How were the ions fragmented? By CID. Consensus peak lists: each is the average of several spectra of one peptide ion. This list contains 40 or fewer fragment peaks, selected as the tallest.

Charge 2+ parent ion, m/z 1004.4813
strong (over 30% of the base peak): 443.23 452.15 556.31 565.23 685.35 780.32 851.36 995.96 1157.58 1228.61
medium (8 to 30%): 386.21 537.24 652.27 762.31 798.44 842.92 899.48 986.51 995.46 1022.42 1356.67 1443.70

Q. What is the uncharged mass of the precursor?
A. With 1.00728 as the proton mass, (m/z − 1.00728) × 2 = 2006.948 Da.

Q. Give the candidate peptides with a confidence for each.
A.
1. YC(cam)QISQAGNSTLELGPNR: confident

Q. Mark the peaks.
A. 386.21 -> y3, 443.23 -> y4, 452.15 -> b3, 537.24 -> a4, 556.31 -> y5, 565.23 -> b4, 652.27 -> b5, 685.35 -> y6, 762.31 -> b6-H2O, 780.32 -> b6, 798.44 -> y7, 842.92 -> y16^2+, 851.36 -> b7, 899.48 -> y8, 986.51 -> y9, 995.46 -> prec-H2O^2+, 995.96 -> prec-NH3^2+, 1022.42 -> b9, 1157.58 -> y11, 1228.61 -> y12, 1356.67 -> y13, 1443.70 -> y14